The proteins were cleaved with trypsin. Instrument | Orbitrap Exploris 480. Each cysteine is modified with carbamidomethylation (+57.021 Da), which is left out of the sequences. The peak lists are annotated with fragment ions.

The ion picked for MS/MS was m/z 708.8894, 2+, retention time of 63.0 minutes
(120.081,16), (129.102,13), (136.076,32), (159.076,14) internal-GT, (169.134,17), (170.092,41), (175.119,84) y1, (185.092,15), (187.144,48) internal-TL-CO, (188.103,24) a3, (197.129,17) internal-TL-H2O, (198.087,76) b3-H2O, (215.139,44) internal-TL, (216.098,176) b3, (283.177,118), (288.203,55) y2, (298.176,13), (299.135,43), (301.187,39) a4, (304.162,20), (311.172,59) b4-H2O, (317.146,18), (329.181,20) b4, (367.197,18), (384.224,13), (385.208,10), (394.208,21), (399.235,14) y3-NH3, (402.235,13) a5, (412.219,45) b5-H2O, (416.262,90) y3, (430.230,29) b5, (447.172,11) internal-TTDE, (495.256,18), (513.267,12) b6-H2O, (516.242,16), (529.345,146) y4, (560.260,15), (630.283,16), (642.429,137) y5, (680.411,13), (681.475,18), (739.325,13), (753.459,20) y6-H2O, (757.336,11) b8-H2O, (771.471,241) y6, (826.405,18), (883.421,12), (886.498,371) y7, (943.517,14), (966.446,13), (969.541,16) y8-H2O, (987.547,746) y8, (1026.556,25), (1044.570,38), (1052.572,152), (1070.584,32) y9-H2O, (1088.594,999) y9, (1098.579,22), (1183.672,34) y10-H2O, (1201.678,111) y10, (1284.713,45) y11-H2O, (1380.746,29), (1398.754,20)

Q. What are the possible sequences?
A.
1. GGTLTTDELLQIR (99%)

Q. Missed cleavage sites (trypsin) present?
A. None were missed.

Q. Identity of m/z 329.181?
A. m/z: 329.181 | Ion: b4 | Description: the first 4 residues (GGTL), charge 1+

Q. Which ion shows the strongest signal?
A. The m/z 1088.594 peak is y9, meaning the last 9 residues (TTDELLQIR), charge 1+.